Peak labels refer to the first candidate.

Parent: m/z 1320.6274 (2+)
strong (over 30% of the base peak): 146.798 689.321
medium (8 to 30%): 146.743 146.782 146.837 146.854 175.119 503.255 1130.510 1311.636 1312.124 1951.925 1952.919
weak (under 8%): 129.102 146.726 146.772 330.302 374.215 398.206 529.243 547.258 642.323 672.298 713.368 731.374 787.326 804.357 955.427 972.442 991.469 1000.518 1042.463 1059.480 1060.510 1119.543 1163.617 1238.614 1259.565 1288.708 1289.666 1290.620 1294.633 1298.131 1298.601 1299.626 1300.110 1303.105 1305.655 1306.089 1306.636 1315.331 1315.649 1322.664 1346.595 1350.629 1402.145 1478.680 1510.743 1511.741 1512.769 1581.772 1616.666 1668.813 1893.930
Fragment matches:
| m/z | ion |
|---|---|
| 175.119 | y1 |
| 374.215 | y3 |
| 503.255 | y4 |
| 689.321 | y6 |
| 804.357 | y7 |
| 972.442 | y9 |
| 1059.480 | y10 |
| 1130.510 | y11 |
| 1259.565 | y12 |
| 1346.595 | y13 |
| 955.427 | y17^2 |
| 547.258 | b6 |
| 731.374 | b8 |
| 1163.617 | b11 |
| 1510.743 | b14 |
| 1581.772 | b15 |
| 1668.813 | b16 |
| 1951.925 | b19 |
| 672.298 | y6-17 |
| 787.326 | y7-17 |
| 1042.463 | y10-17 |
| 1616.666 | y15-17 |
| 398.206 | b5-18 |
| 529.243 | b6-18 |
| 642.323 | b7-18 |
| 713.368 | b8-18 |
| 1060.510 | b21-18^2 |
| 1311.636 | precursor-18^2 |
| 1312.124 | precursor-17^2 |
| 1511.741 | b14 13C |
| 1952.919 | b19 13C |
Interpretation: SLSGAMLALYRMSEASPADGEEQAR
Assignment confidence: confident, 99%
Molecular formula: C109H178N32O40S2
Calculated monoisotopic mass: 2639.2320 Da
Precursor error: +3.1 ppm
Share of listed intensity explained: 60%
Cleavages seen: 13 of 24
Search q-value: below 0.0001
Source protein: L-fucose transporter (Amuc_1833, B2UN40)
Precursor neutral mass: 2639.240 Da

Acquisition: The analysed material came from Akkermansia muciniphila ATCC BAA-835. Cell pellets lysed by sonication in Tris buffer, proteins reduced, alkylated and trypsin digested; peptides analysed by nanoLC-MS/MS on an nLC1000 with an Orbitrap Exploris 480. Sample details: strain: MucT (ATCC BAA-835); material: cells; medium: basal medium; treatment: vehicle control; time: 12 h. Protease used: trypsin. Instrument = Orbitrap Exploris 480; fragmentation = HCD.